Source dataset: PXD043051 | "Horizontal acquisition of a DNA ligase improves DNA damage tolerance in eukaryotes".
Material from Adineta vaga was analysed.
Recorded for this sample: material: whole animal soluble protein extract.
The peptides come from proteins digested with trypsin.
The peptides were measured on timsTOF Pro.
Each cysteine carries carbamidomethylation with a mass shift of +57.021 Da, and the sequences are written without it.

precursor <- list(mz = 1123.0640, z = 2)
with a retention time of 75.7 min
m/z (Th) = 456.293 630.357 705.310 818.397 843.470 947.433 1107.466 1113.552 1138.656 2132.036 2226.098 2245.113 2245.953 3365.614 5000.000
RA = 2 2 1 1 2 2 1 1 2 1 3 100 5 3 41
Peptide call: LPSYDELECPVVNVSSPALR (tentative); alternatively LPSYEDLECPVVNVSSPALR (tentative)
Observed mass: 2244.113 Da
Annotated peaks, assuming the first: 456.29 is y4 | 630.36 is y6 | 705.31 is b6 | 818.40 is b7 | 843.47 is y8 | 947.43 is b8 | 1107.47 is b9 | 1138.66 is y11 | 2132.04 is y19 | 2245.11 is precursor